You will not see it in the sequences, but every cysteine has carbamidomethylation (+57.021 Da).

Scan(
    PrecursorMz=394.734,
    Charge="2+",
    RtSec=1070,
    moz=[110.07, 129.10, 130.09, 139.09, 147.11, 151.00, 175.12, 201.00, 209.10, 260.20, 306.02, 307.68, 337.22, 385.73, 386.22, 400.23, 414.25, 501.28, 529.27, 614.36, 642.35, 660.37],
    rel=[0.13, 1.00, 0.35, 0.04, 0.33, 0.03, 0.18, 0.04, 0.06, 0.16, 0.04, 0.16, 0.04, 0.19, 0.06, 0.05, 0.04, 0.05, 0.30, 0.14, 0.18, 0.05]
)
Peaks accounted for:
147.11 y1 +K
260.20 y2 +I
660.37 y6
529.27 b5
642.35 b6 +I
129.10 y1-H2O
130.09 y1-NH3
501.28 a5
614.36 a6
385.73 prec-H2O²⁺
386.22 prec-NH3²⁺
First choice: KQANSIK (65%); alternatively LRGSDLK (15%)
The evidence is split between these peptides.

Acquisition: Biological source: Homo sapiens. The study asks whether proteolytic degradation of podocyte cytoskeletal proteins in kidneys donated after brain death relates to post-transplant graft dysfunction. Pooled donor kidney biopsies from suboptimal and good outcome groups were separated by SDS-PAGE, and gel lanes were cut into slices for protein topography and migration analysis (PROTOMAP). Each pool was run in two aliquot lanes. The proteins had been digested by trypsin. The instrument was Q Exactive HF.